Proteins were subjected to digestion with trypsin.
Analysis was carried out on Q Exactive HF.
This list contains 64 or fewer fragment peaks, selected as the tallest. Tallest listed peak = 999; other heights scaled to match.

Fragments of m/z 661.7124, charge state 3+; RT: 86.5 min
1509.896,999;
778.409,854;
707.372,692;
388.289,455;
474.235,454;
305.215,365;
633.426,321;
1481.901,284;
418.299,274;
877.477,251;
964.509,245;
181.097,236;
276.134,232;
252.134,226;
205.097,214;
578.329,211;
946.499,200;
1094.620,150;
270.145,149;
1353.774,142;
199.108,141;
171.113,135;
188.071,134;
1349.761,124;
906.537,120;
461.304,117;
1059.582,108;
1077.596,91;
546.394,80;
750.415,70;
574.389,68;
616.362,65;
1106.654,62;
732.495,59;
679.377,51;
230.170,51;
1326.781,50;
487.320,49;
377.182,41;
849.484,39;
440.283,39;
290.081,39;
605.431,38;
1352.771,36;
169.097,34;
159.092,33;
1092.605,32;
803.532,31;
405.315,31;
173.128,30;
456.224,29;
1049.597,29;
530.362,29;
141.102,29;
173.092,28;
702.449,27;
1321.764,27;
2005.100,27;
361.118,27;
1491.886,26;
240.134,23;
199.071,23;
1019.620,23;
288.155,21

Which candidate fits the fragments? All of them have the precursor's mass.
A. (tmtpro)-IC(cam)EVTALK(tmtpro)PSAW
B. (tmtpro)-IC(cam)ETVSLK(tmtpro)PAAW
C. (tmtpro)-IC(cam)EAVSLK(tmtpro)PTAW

Select C ((tmtpro)-IC(cam)EAVSLK(tmtpro)PTAW). Matching b and y ions: 5 for A, 5 for B and 15 for C.

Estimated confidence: 0.99
Ion assignments: {"immonium W": 159.092, "int. AV": 171.113, "int. TA": 173.092, "int. PT-18": 181.097, "int. PT": 199.108, "y1": 205.097, "int. PTA-18": 252.134, "int. PTA": 270.145, "y2": 276.134, "int. C(cam)E": 290.081, "cleaved tag": 305.215, "int. C(cam)EA": 361.118, "y3": 377.182, "b1": 418.299, "y4-18": 456.224, "y4": 474.235, "int. K(tmtpro)P": 530.362, "int. LK(tmtpro)": 546.394, "b2": 578.329, "int. SLK(tmtpro)": 633.426, "a3": 679.377, "int. K(tmtpro)PTA": 702.449, "b3": 707.372, "int. VSLK(tmtpro)": 732.495, "a4": 750.415, "b4": 778.409, "a5": 849.484, "b5": 877.477, "y5": 906.537, "b6-18": 946.499, "b6": 964.509, "y6": 1019.620, "a7": 1049.597, "b7-18": 1059.582, "b7": 1077.596, "y7": 1106.654, "a8": 1481.901, "b8-18": 1491.886, "b8": 1509.896}